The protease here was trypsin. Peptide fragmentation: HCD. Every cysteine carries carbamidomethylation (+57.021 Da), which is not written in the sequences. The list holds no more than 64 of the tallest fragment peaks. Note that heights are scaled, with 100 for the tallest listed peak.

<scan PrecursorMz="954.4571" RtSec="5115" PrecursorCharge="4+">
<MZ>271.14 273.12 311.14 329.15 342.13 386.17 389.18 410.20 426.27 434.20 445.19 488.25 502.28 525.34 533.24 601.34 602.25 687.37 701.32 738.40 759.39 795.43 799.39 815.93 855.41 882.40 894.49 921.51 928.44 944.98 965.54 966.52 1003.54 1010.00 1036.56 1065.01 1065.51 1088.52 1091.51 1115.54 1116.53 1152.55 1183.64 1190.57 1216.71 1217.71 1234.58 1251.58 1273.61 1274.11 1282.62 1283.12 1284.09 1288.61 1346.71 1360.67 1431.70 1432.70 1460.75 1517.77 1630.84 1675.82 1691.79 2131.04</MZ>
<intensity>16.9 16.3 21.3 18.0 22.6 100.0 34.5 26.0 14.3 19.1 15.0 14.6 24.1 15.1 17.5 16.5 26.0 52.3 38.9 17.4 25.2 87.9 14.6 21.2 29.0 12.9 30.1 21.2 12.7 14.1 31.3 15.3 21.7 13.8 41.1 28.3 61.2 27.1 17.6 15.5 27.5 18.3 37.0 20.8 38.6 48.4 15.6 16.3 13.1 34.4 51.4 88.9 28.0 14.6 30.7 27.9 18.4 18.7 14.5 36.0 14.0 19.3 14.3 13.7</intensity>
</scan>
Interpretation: [Acetyl]-ASQGFSVYVGNVPYQGTEEEIGNYFAAVGHVNNVR (firm, 99%)
Modified residues: acetylation on the N-terminus; Precursor error: -0.8 ppm; Backbone bonds with an ion: 21 of 34; Residues whose order the peaks leave open: S2-Q3, S6-Y8, V9-N11, P13-Q15, G16-E18, N32-R35
Identified fragments: 386.17 [b4], 1283.12 [y23²⁺ 13C], 795.43 [y7], 1282.62 [y23²⁺], 1036.56 [y10], 701.32 [b7-H2O], 1183.64 [y11], 1517.77 [y14], 389.18 [int. PYQ], 1274.11 [y23-NH3²⁺], 965.54 [y9], 1346.71 [y12], 894.49 [y8], 855.41 [y23³⁺], 1088.52 [y20²⁺], 602.25 [b6-H2O], 759.39 [y14²⁺], 502.28 [y4], 311.14 [b3-H2O], 815.93 [y15²⁺], 434.20 [int. YVGN], 1152.55 [b11], 329.15 [b3], 533.24 [b5], 738.40 [y6], 271.14 [int. VGN], 601.34 [y5], 273.12 [int. SQG], 1251.58 [b12], 1234.58 [y34³⁺], 488.25 [int. VPYQ], 1460.75 [y13], 944.98 [y17²⁺], 1630.84 [y15], 1273.61 [y23-H2O²⁺], 882.40 [b8]